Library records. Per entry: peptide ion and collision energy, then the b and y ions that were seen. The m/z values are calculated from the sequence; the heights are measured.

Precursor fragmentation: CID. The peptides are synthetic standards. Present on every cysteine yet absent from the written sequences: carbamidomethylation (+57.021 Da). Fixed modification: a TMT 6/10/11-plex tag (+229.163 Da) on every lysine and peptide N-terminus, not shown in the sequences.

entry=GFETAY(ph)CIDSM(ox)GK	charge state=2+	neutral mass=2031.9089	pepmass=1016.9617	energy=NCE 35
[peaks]
287.1917  2% = b1
376.2757  60% = y1
433.2972  20% = y2
434.2601  12% = b2
448.2415  3% = y6(2+)
528.2568  2% = y7(2+)
563.3027  37% = b3
580.3326  6% = y3
649.7716  14% = y8(2+)
664.3503  20% = b4
667.3646  79% = y4
685.2902  1% = y9(2+)
735.3875  51% = b5
782.3916  15% = y5
800.3353  3% = y11(2+)
873.8695  4% = y12(2+)
895.4756  10% = y6
978.4171  39% = b6
1055.5062  13% = y7
1138.4478  9% = b7
1251.5319  15% = b8
1298.5359  13% = y8
1366.5588  100% = b9
1369.5730  13% = y9
1453.5908  3% = b10
1470.6207  17% = y10
1599.6633  2% = y11
1600.6262  4% = b11
1657.6477  4% = b12
1746.7317  2% = y12
$$$$

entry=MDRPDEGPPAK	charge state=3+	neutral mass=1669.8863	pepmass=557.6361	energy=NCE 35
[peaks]
272.6864  3% = y3(2+)
316.6730  5% = b3(2+)
321.2128  10% = y4(2+)
361.2107  2% = b1
376.2757  10% = y1
422.7129  100% = b5(2+)
447.3128  6% = y2
476.2376  12% = b2
487.2342  31% = b6(2+)
515.7449  17% = b7(2+)
520.2847  2% = y8(2+)
544.3656  24% = y3
564.2713  1% = b8(2+)
598.3353  16% = y9(2+)
612.7977  2% = b9(2+)
632.3387  2% = b3
641.4184  17% = y4
648.3162  4% = b10(2+)
655.8488  3% = y10(2+)
698.4398  26% = y5
827.4824  31% = y6
844.4185  3% = b5
973.4611  1% = b6
1030.4825  2% = b7
1039.5621  3% = y8
$$$$

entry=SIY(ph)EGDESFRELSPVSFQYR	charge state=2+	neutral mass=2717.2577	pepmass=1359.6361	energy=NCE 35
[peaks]
430.2863  4% = b2
466.2408  2% = y3
613.3093  10% = y4
673.3160  6% = b3
691.3647  2% = y11(2+)
700.3413  15% = y5
747.3292  2% = b10(2+)
764.8990  2% = y12(2+)
799.4097  4% = y6
802.3586  16% = b4
808.4150  1% = y13(2+)
859.3800  5% = b5
868.3925  1% = b12(2+)
872.9363  18% = y14(2+)
896.4625  55% = y7
911.9085  1% = b13(2+)
930.4498  6% = y15(2+)
958.9605  12% = y16(2+)
960.4349  3% = b14(2+)
974.4070  100% = b6
983.4945  37% = y8
1023.4818  20% = y17(2+)
1053.4851  2% = b16(2+)
1096.5786  31% = y9
1103.4496  23% = b7
1127.0193  4% = b17(2+)
1144.9966  1% = y18(2+)
1190.4816  7% = b8
1201.5387  12% = y19(2+)
1225.6212  31% = y10
1272.5803  17% = b19(2+)
1337.5500  10% = b9
1381.7223  8% = y11
1493.6511  12% = b10
1528.7906  9% = y12
1615.8228  25% = y13
1622.6937  11% = b11
1735.7777  20% = b12
1744.8654  86% = y14
1822.8098  3% = b13
1859.8922  3% = y15
1916.9137  18% = y16
1919.8625  2% = b14
$$$$